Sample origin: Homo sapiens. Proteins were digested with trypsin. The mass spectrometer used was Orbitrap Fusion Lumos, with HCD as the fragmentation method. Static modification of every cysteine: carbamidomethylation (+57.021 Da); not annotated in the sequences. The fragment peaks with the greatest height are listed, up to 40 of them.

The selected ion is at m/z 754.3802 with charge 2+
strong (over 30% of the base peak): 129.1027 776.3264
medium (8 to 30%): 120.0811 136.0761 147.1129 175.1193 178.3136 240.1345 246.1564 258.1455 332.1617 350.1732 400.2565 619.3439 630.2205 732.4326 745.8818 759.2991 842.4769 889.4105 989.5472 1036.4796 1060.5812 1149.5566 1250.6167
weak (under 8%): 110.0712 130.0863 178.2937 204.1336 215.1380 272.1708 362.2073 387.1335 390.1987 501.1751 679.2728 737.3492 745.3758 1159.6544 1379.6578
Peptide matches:
1. KETLFIPCENEK [high]
Mods: only the fixed ones
Formula: C66H106N16O22S
Calculated mass: 1506.7388 Da
Share of listed intensity explained: 64%
Backbone bonds with an ion: 9 of 11
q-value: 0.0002
Source protein: Peptide-N(4)-(N-acetyl-beta-glucosaminyl)asparagine amidase (NGLY1, Q96IV0)
Organism: Homo sapiens
Precursor neutral mass: 1506.746 Da
Order not shown by the fragments: C8-E9, N10-E11
Identified fragments: [(120.08, "imm(F)"), (129.10, "y1-H2O"), (130.09, "y1-NH3"), (147.11, "y1"), (215.14, "int TL"), (240.13, "b2-H2O"), (258.15, "b2"), (362.21, "int TLF"), (387.13, "int PCE"), (390.20, "y3"), (501.18, "int PCEN"), (619.34, "b5"), (630.22, "int PCENE"), (679.27, "y5"), (732.43, "b6"), (745.38, "prec-H2O^2"), (745.88, "prec-H2O^2 isotope"), (759.30, "y6-NH3"), (776.33, "y6"), (889.41, "y7"), (1036.48, "y8"), (1149.56, "y9"), (1250.62, "y10"), (1379.66, "y11")]